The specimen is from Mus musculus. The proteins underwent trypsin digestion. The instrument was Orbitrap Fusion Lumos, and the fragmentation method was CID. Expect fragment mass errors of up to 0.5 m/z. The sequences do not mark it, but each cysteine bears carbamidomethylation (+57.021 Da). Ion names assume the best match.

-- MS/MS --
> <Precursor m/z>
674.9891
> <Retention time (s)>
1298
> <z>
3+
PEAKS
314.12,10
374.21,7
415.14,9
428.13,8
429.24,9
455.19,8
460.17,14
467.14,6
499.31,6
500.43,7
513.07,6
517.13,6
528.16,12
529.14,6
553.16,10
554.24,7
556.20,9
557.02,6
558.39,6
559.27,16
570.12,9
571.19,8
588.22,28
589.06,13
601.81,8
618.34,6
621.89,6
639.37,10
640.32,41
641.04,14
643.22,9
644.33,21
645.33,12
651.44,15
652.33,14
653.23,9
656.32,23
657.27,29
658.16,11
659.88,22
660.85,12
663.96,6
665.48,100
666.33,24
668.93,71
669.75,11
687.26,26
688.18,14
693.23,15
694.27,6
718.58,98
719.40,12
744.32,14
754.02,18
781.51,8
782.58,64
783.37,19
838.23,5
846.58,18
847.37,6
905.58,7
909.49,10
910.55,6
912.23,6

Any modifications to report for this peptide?
No, none.

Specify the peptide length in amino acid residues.
The peptide is 21 residues long.

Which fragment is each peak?
718.58 is y15^2, 782.58 is y17^2, 640.32 is y13^2, 588.22 is b6, 687.26 is b7, 644.33 is y6, 754.02 is y16^2, 846.58 is y18^2, 744.32 is b8, 460.17 is b4, 688.18 is b7 isotope, 589.06 is b6 isotope, 314.12 is b3-H2O, 909.49 is y9, 556.20 is y11^2, 781.51 is y7, 500.43 is b11^2, 621.89 is b14^2, 910.55 is y9 isotope, 517.13 is b5

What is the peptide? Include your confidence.
DSEQGAVGPASDGAHPVTTAR
Conf.: very high
Next best: none close

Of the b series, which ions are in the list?
b4, b5, b6, b7, b8, b11 and b14.